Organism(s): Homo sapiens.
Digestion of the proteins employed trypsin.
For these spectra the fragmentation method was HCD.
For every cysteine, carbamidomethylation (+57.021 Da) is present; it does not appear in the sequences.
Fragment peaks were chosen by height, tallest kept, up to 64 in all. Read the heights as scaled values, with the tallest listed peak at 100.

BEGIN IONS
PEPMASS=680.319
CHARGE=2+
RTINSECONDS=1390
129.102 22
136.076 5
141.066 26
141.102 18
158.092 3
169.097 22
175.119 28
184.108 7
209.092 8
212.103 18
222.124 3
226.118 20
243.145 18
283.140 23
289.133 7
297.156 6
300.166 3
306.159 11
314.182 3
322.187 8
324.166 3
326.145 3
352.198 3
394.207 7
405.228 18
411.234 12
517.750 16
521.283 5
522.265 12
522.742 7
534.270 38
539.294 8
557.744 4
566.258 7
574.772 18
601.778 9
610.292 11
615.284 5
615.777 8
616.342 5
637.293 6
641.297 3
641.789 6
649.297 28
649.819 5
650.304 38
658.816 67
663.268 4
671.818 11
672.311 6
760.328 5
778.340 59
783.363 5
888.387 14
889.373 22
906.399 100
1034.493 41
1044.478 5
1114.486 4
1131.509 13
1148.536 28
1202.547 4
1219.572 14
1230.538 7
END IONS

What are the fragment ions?
- 175.119: y1
- 306.159: y2
- 405.228: y3
- 534.270: y4
- 649.297: y5
- 778.340: y6
- 906.399: y7
- 1034.493: y8
- 517.750: y8^2
- 1148.536: y9
- 574.772: y9^2
- 1219.572: y10
- 610.292: y10^2
- 141.066: b1
- 212.103: b2
- 326.145: b3
- 158.092: y1-NH3
- 289.133: y2-NH3
- 760.328: y6-H2O
- 888.387: y7-H2O
- 889.373: y7-NH3
- 1131.509: y9-NH3
- 566.258: y9-NH3^2
- 1202.547: y10-NH3
- 601.778: y10-NH3^2
- 283.140: b5-NH3^2
- 184.108: a2
- 243.145: int(NK)
- 314.182: int(ANK)

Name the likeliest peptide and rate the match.
(carb)-PANKQEDEVMR, confident, 99%

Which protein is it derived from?
Actin-related protein 2/3 complex subunit 3 (ARPC3, O15145), residues 120 to 130.